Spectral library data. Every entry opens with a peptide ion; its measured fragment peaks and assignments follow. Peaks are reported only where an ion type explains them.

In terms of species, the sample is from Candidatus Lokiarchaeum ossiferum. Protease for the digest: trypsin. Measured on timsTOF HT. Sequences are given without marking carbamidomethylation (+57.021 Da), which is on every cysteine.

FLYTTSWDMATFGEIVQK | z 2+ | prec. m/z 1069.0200
(1060.513 100) parent-NH3++
(608.303 88) b5-H2O
(820.449 80) y7
(673.380 78) y6
(921.507 72) y8
(233.165 62) a2
(616.370 60) y5
(626.317 50) b5
(1014.465 50) b8
(275.174 49) y2
(995.480 49) y17++
(1238.614 48) y11
(857.411 46) y15++
How sure: 99%

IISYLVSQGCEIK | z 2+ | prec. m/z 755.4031
(821.379 100) y7
(477.270 34) b4
(920.445 23) y8
(199.179 20) a2
(1283.628 18) y11
(1033.527 17) y9
(606.286 14) y5
(227.174 11) b2
(346.176 10) internal ISY-H2O
(1196.584 10) y10
(746.891 9) parent-NH3++
(689.416 9) b6
(903.431 9) y8-NH3
(633.297 9) y11-H2O++
(364.184 8) internal ISY
(590.360 8) b5
How sure: 99%

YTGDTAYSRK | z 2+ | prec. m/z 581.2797
(897.441 100) y8
(499.751 89) y9++
(840.419 37) y7
(553.310 33) y4
(572.271 25) parent-H2O++
(390.250 23) y3
(725.398 21) y6
(879.427 21) y8-H2O
(322.137 16) b3
(998.491 15) y9
(609.248 13) b6
How sure: 99%

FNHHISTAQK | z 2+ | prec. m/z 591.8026
(784.437 100) y7
(461.246 54) y8++
(649.320 42) b5
(583.292 33) parent-NH3++
(534.288 30) y5
(647.370 20) y6
(275.175 18) y2
(908.441 18) b8
(392.722 17) y7++
(258.145 15) y2-NH3
(452.738 15) y8-NH3++
(346.205 13) y3
(582.800 12) parent-H2O++
(262.117 10) b2
How sure: 99%

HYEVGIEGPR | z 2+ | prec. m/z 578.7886
(856.446 100) y8
(1019.518 92) y9
(301.125 66) b2
(273.133 34) a2
(571.315 25) y5
(482.726 25) b9-H2O++
(569.786 21) parent-H2O++
(699.348 20) b6
(412.162 20) b3-H2O
(529.247 17) b4
(430.177 16) b3
(586.257 15) b5
How sure: 99%